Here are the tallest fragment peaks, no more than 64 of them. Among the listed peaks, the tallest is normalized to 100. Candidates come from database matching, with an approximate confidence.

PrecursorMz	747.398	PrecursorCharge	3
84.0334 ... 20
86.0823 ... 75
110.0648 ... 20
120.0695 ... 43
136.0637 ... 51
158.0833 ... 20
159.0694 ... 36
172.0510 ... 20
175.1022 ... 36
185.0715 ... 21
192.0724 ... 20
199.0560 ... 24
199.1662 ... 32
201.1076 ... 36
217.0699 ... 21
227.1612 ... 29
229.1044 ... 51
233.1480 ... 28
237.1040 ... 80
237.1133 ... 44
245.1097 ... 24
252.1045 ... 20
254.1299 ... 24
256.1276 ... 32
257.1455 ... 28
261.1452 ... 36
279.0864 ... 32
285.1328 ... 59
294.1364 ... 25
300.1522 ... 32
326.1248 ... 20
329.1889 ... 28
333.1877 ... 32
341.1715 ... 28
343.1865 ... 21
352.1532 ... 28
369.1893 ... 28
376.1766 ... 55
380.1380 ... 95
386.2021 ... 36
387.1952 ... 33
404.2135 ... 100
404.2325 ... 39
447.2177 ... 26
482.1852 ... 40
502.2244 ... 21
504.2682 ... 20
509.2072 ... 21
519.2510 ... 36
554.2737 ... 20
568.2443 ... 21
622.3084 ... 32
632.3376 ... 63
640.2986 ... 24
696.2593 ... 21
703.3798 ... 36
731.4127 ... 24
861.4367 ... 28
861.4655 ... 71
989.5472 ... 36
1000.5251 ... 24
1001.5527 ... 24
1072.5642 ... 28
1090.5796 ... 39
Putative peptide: TYDLFIIGGGITGAGTALDAASR
Probability correct: 0.90
Modifications: none; Formula: C99H158N26O33; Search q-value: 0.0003; Organism: Bacillus subtilis; Neutral mass: 2239.172 Da
Matched peaks:
84.0334 ... 20 "none"
86.0823 ... 75 "none"
110.0648 ... 20 "none"
120.0695 ... 43 "none"
136.0637 ... 51 "none"
158.0833 ... 20 "none"
159.0694 ... 36 "none"
172.0510 ... 20 "none"
175.1022 ... 36 "none"
185.0715 ... 21 "none"
192.0724 ... 20 "none"
199.0560 ... 24 "none"
199.1662 ... 32 "none"
201.1076 ... 36 "none"
217.0699 ... 21 "none"
227.1612 ... 29 "none"
229.1044 ... 51 "none"
233.1480 ... 28 "none"
237.1040 ... 80 "none"
237.1133 ... 44 "none"
245.1097 ... 24 "none"
252.1045 ... 20 "none"
254.1299 ... 24 "none"
256.1276 ... 32 "none"
257.1455 ... 28 "none"
261.1452 ... 36 "none"
279.0864 ... 32 "none"
285.1328 ... 59 "none"
294.1364 ... 25 "none"
300.1522 ... 32 "none"
326.1248 ... 20 "none"
329.1889 ... 28 "none"
333.1877 ... 32 "y3"
341.1715 ... 28 "none"
343.1865 ... 21 "y7-18^2"
352.1532 ... 28 "a3"
369.1893 ... 28 "none"
376.1766 ... 55 "none"
380.1380 ... 95 "b3"
386.2021 ... 36 "none"
387.1952 ... 33 "y4-17"
404.2135 ... 100 "none"
404.2325 ... 39 "y4"
447.2177 ... 26 "none"
482.1852 ... 40 "none"
502.2244 ... 21 "y5-17"
504.2682 ... 20 "none"
509.2072 ... 21 "none"
519.2510 ... 36 "y5"
554.2737 ... 20 "none"
568.2443 ... 21 "none"
622.3084 ... 32 "y14-17^2"
632.3376 ... 63 "y6"
640.2986 ... 24 "b5"
696.2593 ... 21 "none"
703.3798 ... 36 "y7"
731.4127 ... 24 "none"
861.4367 ... 28 "y9"
861.4655 ... 71 "none"
989.5472 ... 36 "none"
1000.5251 ... 24 "none"
1001.5527 ... 24 "none"
1072.5642 ... 28 "none"
1090.5796 ... 39 "none"

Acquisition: Species: Bacillus subtilis. Sample conditions: extract: phosphopeptide enrichment. The protease used was trypsin. Which instrument? TripleTOF 5600.